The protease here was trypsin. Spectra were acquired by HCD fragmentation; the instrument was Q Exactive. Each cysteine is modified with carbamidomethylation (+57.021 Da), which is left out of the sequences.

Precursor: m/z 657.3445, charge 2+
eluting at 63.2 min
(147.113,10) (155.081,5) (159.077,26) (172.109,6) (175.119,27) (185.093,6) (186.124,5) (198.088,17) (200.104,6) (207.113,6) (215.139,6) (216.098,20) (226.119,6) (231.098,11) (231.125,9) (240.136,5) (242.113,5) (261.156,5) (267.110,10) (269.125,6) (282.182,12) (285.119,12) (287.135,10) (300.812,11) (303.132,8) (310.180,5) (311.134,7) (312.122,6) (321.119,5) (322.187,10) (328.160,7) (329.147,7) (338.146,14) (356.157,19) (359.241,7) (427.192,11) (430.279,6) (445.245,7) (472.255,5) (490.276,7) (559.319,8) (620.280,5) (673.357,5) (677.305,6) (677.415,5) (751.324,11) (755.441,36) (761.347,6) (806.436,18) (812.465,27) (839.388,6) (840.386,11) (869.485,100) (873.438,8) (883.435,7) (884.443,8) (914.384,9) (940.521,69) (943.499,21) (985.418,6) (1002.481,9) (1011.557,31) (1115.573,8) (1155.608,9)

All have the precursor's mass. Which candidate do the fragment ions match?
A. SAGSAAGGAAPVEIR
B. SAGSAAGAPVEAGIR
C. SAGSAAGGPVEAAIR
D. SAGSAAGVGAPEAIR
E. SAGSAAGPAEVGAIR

Best fit: C

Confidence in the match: very strong, 99%
Peak labels: 869.49 (y9), 940.52 (y10), 755.44 (y7), 1011.56 (y11), 812.47 (y8), 175.12 (y1), 159.08 (b2), 216.10 (b3), 356.16 (b5-H2O), 198.09 (b3-H2O), 285.12 (b4-H2O), 427.19 (b6-H2O), 287.14 (internal AGSA), 1155.61 (y13), 559.32 (y5), 303.13 (b4), 359.24 (y3), 200.10 (internal AAG), 430.28 (y4), 155.08 (internal GP)